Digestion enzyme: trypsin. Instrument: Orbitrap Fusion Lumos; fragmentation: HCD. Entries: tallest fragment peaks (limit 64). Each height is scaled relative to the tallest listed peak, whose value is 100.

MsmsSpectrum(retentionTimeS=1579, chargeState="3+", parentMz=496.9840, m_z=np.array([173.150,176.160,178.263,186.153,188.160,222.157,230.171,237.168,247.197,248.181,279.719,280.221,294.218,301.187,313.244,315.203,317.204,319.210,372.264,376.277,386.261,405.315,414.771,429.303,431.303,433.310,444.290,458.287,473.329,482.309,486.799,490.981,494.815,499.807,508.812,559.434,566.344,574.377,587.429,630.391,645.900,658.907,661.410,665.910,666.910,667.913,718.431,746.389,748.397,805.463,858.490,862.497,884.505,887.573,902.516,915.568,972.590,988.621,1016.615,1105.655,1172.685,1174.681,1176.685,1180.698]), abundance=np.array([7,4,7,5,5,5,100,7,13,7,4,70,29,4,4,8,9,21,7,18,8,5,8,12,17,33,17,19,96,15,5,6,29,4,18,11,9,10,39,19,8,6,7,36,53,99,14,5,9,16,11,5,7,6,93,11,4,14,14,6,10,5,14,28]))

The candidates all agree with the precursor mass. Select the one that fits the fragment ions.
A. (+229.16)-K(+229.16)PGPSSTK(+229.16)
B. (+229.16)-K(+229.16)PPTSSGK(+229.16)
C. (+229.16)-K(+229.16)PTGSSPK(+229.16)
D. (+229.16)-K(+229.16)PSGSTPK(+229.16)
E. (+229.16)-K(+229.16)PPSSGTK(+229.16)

Chosen: D ((+229.16)-K(+229.16)PSGSTPK(+229.16)).

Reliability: secure, 99%
Explained peaks: 376.277 y1, 473.329 y2, 237.168 y2^2, 574.377 y3, 661.410 y4, 718.431 y5, 805.463 y6, 902.516 y7, 587.429 b1, 294.218 b1^2, 386.261 b3^2, 414.771 b4^2, 915.568 b5, 458.287 b5^2, 1016.615 b6, 508.812 b6^2, 884.505 y7-H2O, 499.807 b6-H2O^2, 559.434 a1, 887.573 a5, 988.621 a6, 490.981 p-H2O^3, 230.171 whole tag